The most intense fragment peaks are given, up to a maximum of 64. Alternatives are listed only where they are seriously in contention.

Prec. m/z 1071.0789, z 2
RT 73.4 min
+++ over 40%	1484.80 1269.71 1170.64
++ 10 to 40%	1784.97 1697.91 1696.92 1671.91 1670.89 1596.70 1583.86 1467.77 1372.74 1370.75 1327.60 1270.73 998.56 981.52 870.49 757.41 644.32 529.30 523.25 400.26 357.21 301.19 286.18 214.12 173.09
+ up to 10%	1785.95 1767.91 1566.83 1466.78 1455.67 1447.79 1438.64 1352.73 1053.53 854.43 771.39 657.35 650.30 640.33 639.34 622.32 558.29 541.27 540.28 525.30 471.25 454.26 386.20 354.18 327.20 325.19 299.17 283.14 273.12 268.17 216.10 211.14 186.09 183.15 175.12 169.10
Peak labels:
173.09  b2
186.09  AN internal
214.12  VN internal
216.10  NT internal
268.17  b3-H2O
273.12  ANS internal
286.18  b3
299.17  LAN internal
301.19  y3
357.21  b4
386.20  LANS internal
400.26  y4
471.25  b5
529.30  y5
540.28  b6-H2O
541.27  b6-NH3
558.29  b6
639.34  b7-H2O
640.33  b7-NH3
644.32  y6
657.35  b7
757.41  y7
771.39  b8
854.43  b9-H2O
870.49  y8
981.52  y9-NH3
998.56  y9
1170.64  y11
1269.71  y12
1352.73  y13-H2O
1370.75  y13
1466.78  y14-H2O
1467.77  y14-NH3
1484.80  y14
1566.83  y15-NH3
1583.86  y15
1670.89  y16
1767.91  y17-NH3
Best match: TALANSVNTVTAQLIDEVGPK, probability 99%
Modifications: none | Chemical formula: C92H157N25O33 | Monoisotopic mass: 2140.1376 Da | Explained intensity: 72% | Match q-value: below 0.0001 | Precursor neutral mass: 2140.143 Da | Stretches of unproven order: T1-A2, T11-A12, G19-K21

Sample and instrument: The origin of the sample is Maribacter sp. MAR_2009_72. Protease for the digest: trypsin. Acquired on Q Exactive HF with HCD.